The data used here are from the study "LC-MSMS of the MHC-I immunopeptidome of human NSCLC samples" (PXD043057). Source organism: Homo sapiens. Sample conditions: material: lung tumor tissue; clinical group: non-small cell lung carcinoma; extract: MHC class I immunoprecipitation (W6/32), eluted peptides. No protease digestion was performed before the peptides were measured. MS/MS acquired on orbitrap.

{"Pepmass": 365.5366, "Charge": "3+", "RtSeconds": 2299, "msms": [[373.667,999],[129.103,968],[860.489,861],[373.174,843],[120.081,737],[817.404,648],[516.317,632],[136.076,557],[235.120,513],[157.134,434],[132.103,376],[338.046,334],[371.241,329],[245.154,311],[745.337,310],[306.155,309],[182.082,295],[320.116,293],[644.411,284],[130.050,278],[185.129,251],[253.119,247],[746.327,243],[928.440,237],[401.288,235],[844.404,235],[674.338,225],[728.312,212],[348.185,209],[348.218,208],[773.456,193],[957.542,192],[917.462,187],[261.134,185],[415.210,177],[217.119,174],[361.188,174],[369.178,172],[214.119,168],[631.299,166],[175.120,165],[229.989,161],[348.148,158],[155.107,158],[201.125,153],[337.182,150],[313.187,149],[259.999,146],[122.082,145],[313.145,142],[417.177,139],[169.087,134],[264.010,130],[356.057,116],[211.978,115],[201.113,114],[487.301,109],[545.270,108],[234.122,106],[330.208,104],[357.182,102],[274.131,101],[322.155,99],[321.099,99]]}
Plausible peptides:
1. HPSEKDRLL	secure
PTMs: none | Elemental formula: C47H79N15O15 | Calculated mass: 1093.5880 Da | Precursor error: -0.0 ppm | Explained intensity: 19% | Organism: Homo sapiens | Measured neutral mass: 1093.588 Da | Order not fixed by the main ion series: R7-L8
Annotated peaks:
  132.103 y1
  235.120 b2
  322.155 b3
  401.288 y3
  516.317 y4
  644.411 y5
  773.456 y6
  860.489 y7
  957.542 y8